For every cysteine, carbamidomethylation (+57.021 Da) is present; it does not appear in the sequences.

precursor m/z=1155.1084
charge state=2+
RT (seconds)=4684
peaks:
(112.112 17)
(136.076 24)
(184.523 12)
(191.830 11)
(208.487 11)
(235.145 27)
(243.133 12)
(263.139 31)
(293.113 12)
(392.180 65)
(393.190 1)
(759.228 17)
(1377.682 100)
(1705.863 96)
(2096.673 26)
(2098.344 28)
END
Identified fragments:
m/z 136.076: imm(Y)
m/z 235.145: a2
m/z 243.133: int(EL)
m/z 263.139: b2
m/z 293.113: int(YE)
m/z 392.180: b3
m/z 393.190: y3
m/z 1377.682: y12
m/z 1705.863: y15
Assignment: VYELVNTLTEQEALILSSMR 0.90
Intensity explained: 75%
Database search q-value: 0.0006
Protein match: Methyl-accepting chemotaxis sensory transducerwith Cache sensor (TPE_1471, S6A3Z2)
Order not shown by the fragments: V1-Y2, L4-V5, N6-L8, T9-S17, S18-R20

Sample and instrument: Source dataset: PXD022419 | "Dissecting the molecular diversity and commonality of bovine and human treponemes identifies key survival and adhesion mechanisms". Experimental condition: organism: Treponema pedis; material: cell pellet. Protease used: trypsin. Run on Q Exactive.